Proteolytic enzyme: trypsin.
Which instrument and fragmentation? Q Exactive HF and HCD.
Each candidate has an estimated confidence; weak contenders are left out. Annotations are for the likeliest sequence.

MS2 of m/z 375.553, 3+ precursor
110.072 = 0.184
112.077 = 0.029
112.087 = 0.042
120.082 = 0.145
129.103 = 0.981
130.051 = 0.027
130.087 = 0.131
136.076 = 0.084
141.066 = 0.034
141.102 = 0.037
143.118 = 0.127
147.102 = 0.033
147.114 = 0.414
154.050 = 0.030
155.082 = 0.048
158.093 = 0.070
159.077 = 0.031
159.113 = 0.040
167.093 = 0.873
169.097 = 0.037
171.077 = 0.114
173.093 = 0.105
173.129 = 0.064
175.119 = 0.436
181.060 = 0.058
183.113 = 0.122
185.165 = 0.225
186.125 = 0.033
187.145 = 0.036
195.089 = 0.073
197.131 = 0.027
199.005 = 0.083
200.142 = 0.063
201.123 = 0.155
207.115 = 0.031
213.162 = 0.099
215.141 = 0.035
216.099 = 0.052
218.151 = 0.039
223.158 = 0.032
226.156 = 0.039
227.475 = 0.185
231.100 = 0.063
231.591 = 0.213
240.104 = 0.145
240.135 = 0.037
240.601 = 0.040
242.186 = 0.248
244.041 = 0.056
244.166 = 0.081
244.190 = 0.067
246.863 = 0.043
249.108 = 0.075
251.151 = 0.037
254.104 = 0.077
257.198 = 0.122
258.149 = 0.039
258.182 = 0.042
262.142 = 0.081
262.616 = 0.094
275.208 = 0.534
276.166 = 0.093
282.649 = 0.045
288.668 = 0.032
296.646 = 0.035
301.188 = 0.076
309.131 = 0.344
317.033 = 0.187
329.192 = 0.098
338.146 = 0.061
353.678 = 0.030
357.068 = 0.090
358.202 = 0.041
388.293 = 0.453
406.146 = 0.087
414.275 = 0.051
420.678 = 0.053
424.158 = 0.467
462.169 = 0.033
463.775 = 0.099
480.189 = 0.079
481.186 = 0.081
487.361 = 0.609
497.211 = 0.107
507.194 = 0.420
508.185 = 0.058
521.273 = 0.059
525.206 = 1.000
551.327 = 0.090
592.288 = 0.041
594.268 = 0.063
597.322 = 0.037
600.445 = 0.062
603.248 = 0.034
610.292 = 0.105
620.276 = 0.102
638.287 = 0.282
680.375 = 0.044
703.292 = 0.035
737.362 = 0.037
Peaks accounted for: {"b4": 525.206, "y1-H2O": 129.103, "a1": 167.093, "y4": 487.361, "y2": 275.208, "b3": 424.158, "y3": 388.293, "b4-H2O": 507.194, "y1": 147.114, "b2": 309.131, "b5": 638.287, "internal LK": 242.186, "internal IV-CO": 185.165, "imm H": 110.072, "y1-NH3": 130.087, "y2-H2O": 257.198, "a4": 497.211, "a5": 610.292, "b5-H2O": 620.276, "internal IV": 213.162, "b3-H2O": 406.146, "b4-H2O 2+": 254.104, "b1": 195.089, "y5": 600.445, "b4-NH3": 508.185, "y2-NH3": 258.182, "b6": 737.362, "internal TI-CO": 187.145, "internal TI": 215.141, "internal TI-H2O": 197.131}
Best candidate: [Carbamidomethyl]-HNDTIVLKK, likely; H[Carbamidomethyl]NDTIVLKK, long shot
The fragments leave the site open.
Measured neutral mass: 1123.637 Da